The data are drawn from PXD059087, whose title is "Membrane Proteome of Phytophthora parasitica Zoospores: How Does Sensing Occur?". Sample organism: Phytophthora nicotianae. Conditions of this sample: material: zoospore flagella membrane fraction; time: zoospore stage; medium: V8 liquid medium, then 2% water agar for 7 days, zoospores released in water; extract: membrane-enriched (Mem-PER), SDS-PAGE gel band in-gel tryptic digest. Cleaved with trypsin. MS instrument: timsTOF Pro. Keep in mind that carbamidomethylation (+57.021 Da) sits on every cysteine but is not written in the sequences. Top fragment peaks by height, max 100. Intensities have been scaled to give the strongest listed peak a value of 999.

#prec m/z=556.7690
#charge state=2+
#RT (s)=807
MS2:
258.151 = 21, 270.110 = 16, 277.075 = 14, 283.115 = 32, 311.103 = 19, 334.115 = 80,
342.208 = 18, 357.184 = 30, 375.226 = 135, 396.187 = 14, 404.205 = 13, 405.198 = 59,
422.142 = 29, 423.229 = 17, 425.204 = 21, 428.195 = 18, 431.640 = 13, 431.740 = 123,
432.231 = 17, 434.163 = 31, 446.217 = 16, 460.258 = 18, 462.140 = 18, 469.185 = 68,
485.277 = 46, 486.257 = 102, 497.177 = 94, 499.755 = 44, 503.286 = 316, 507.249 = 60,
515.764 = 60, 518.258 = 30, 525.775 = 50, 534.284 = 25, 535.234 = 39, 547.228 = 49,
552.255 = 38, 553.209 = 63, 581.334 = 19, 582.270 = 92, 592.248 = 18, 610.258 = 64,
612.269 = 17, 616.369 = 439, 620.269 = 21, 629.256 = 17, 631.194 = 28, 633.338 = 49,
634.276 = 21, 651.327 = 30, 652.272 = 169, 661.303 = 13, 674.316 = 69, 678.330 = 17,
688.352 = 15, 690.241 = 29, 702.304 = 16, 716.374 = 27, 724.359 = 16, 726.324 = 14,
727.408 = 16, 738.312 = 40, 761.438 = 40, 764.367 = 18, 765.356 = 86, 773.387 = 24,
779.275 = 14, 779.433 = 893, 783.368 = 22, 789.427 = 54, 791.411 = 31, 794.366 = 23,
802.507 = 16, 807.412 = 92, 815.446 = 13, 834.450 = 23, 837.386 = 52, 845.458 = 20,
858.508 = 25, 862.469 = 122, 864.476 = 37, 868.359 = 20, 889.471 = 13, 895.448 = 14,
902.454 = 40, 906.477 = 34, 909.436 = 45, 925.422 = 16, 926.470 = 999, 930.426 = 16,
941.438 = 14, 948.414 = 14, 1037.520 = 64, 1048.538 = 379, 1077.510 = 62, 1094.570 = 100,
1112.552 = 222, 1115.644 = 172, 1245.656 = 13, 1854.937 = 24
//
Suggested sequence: GEM(ox)YIQVEK (confidence 99%)
Chemical formula: C48H77N11O17S
Precursor error: +1.3 ppm
Bond coverage: 6 of 8
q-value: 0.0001
Observed mass: 1111.523 Da
Order not fixed by the main ion series: G1-E2, E8-K9
Annotation: b3-64 at 270.110; y3 at 375.226; y4-18 at 485.277; y4-17 at 486.257; b4 at 497.177; y4 at 503.286; M(ox)YIQ internal at 552.255; b5-18 at 592.248; b5 at 610.258; y5 at 616.369; b6-64 at 674.316; b6 at 738.312; b7-64 at 773.387; y6 at 779.433; b7 at 837.386; y7-64 at 862.469; y7-17 at 909.436; y7 at 926.470; b8-18 at 948.414